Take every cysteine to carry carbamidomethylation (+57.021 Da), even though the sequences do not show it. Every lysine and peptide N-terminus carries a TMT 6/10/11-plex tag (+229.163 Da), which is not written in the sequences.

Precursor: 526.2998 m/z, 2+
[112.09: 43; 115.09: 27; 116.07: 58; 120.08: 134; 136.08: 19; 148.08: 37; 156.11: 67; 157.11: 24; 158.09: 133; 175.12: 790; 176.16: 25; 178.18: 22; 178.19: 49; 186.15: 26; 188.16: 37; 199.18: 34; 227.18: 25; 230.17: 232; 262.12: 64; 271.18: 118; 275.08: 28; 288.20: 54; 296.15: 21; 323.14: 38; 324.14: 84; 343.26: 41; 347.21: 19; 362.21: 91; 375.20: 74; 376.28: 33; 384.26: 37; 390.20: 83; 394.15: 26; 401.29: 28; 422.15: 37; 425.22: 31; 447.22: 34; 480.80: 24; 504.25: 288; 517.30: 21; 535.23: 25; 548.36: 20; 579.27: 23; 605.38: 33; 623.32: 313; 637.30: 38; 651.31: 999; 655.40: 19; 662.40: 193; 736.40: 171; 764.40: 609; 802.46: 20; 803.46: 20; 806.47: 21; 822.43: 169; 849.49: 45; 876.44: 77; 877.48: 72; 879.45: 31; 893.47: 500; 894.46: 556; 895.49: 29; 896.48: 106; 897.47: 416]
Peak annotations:
  175.12 y1 +R
  288.20 y2 +I
  401.29 y3 +L
  548.36 y4 +F
  605.38 y5 +G
  662.40 y6 +G
  390.20 b1 +C
  447.22 b2 +G
  504.25 b3 +G
  651.31 b4 +F
  764.40 b5 +L
  877.48 b6 +I
  157.11 y1-H2O
  158.09 y1-NH3
  271.18 y2-NH3
  384.26 y3-NH3
  362.21 a1
  623.32 a4
  736.40 a5
  849.49 a6
  517.30 precursor-H2O^2+
  199.18 int(LI-CO)
  227.18 int(LI)
  262.12 int(GGF)
  375.20 int(GGFL)
  112.09 imm R-NH3
  120.08 imm F
  230.17 intact tag
Sequence: CGGFLIR - 0.95; else CGGFLLR - 0.05
Modifications: only the fixed ones; Calculated monoisotopic mass: 1050.5847 Da; Precursor mass error: +0.3 ppm; Cleavages seen: 6 of 6; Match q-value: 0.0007; Observed mass: 1050.585 Da

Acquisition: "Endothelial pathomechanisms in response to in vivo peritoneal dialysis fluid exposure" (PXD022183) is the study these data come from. The sample under study is from Homo sapiens. Protease: trypsin. Acquisition: HCD on Q Exactive.